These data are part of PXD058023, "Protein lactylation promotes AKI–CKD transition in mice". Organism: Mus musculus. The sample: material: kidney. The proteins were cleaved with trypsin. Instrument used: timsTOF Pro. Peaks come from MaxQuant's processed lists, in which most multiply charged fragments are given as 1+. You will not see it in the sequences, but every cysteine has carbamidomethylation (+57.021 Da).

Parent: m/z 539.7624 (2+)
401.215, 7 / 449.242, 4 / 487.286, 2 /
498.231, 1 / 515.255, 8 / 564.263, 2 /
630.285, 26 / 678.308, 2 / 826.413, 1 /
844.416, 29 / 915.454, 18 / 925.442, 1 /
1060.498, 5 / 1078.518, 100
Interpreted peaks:
  401.215 y3
  515.255 y4
  630.285 y5
  844.416 y6
  915.454 y7
  449.242 b3
  564.263 b4
  678.308 b5
  498.231 y4-NH3
  826.413 y6-H2O
  1078.518 prec
Interpretation: YAK(+86.04)DNPER
How sure: very likely
Chemical formula: C46H71N13O17
Theoretical neutral mass: 1077.5091 Da
Matched intensity: 96%
Protein: Heterogeneous nuclear ribonucleoprotein U-like protein 2 (Hnrnpul2, Q00PI9)
Precursor neutral mass: 1077.510 Da
Order not shown by the fragments: P6-R8